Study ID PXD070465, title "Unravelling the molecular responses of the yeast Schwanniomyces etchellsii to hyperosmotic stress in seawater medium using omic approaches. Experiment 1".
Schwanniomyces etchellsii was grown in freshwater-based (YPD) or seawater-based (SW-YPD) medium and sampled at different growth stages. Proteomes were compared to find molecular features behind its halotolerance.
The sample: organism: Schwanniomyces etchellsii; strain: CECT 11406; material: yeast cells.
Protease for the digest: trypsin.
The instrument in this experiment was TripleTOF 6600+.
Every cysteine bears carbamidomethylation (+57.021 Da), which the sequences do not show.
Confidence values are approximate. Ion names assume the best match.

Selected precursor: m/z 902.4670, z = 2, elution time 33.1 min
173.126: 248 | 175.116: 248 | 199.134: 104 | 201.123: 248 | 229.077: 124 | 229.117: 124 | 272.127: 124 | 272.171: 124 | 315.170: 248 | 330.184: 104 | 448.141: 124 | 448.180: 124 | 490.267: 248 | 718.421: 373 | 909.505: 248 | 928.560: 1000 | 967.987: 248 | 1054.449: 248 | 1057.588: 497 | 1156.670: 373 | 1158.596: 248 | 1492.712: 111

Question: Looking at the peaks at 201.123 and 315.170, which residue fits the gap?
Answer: The difference is 114.047, which corresponds to asparagine (N), residue mass 114.043.

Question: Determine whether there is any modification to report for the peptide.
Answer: Negative.

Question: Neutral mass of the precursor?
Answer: 1802.919 Da, where the mass equals 2 times (m/z − 1.00728).

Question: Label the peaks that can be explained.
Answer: y1 = 175.116, y2 = 272.171, y6 = 718.421, y8 = 928.560, y9 = 1057.588, y10 = 1156.670, b2 = 201.123, b3 = 315.170, a2 = 173.126, internal VE = 229.117

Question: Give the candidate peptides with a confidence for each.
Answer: TVNDSMVEPISFIVPR, secure, 99%

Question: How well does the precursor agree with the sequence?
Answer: The calculated m/z is 902.4691, so the error is -2.3 ppm.

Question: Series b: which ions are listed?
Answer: b2 and b3.

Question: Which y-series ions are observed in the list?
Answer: y1, y2, y6, y8, y9 and y10.